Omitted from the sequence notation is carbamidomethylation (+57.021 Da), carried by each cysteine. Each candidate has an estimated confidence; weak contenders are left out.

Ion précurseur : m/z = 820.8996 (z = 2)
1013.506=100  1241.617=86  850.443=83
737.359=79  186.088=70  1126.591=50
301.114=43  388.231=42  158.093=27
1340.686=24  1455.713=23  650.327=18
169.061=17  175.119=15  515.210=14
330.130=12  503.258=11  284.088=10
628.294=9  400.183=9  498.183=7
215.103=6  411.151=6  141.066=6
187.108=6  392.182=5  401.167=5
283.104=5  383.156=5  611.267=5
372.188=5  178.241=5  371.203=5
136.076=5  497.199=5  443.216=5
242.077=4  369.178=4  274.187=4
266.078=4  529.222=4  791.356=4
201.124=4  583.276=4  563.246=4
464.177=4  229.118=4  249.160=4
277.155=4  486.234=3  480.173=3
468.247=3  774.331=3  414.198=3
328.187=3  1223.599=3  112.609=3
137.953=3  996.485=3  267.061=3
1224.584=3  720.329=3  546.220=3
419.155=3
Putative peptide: NADVDLYISFDNVR (0.99)
Modified residues: none
Chemical formula: C72H109N19O25
Mass error: +0.3 ppm
Bond coverage: 12 of 13
Protein's organism: Moorella thermoacetica
Measured neutral mass: 1639.785 Da
Residues the ladder does not order: N1-A2
Interpreted peaks:
175.119	y1
274.187	y2
388.231	y3
503.258	y4
650.327	y5
737.359	y6
850.443	y7
1013.506	y8
1126.591	y9
1241.617	y10
1340.686	y11
1455.713	y12
186.088	b2
301.114	b3
400.183	b4
515.210	b5
628.294	b6
791.356	b7
371.203	y3-NH3
486.234	y4-NH3
720.329	y6-NH3
996.485	y8-NH3
1223.599	y10-H2O
1224.584	y10-NH3
169.061	b2-NH3
283.104	b3-H2O
284.088	b3-NH3
383.156	b4-NH3
497.199	b5-H2O
498.183	b5-NH3
611.267	b6-NH3
774.331	b7-NH3
158.093	a2
372.188	a4
187.108	DV-CO internal
201.124	IS internal
215.103	DV internal
229.118	DL internal
249.160	LY-CO internal
277.155	LY internal
328.187	VDL internal
330.130	DVD internal
392.182	DLY internal
401.167	ADVD internal
443.216	DVDL internal
464.177	SFDN internal
136.076	Y immonium

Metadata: Source species: Moorella thermoacetica ATCC 39073. Sample conditions: strain: ATCC 39073. The protease here was trypsin. Spectra were acquired by HCD fragmentation; the instrument was Orbitrap Fusion Lumos.